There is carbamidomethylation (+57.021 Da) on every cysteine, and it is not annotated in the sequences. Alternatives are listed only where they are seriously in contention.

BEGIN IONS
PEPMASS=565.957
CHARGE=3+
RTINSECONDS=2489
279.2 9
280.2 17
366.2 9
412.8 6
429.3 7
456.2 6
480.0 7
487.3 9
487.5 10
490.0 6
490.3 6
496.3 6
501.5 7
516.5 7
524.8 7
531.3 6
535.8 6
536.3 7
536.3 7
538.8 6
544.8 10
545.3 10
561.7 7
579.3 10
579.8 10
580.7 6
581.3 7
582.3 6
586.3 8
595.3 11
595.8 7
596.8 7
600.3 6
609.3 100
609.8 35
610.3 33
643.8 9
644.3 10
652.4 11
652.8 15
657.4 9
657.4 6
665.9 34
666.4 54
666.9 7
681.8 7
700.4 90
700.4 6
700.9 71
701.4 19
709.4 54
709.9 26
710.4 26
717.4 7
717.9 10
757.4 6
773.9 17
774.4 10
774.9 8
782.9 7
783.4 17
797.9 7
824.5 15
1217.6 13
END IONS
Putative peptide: EHAAAEGPPIVTLLDY
Chance of being right: 90%
Elemental formula: C77H118N18O25 | Calculated mass: 1694.8516 Da | Intensity explained: 28% | Cleavages seen: 5 of 15 | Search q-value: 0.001 | Source protein: Carnitine O-acetyltransferase (CRAT, P43155) | Protein's organism: Homo sapiens | Neutral mass: 1694.849 Da
Assignments:
279.2,y(2)-H2O
487.5,b(10)(2+)
581.3,a(6)
609.3,b(6)
644.3,b(13)(2+)
666.4,b(7)
700.4,b(14)(2+)

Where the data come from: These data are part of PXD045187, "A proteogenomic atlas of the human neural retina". Sample source (organism): Homo sapiens. The sample: material: neural retina; clinical group: healthy (no visual impairment). The proteins underwent chymotrypsin digestion. Spectra were acquired on timsTOF Pro 2. Fragment masses are of low resolution, good to about 0.5 m/z.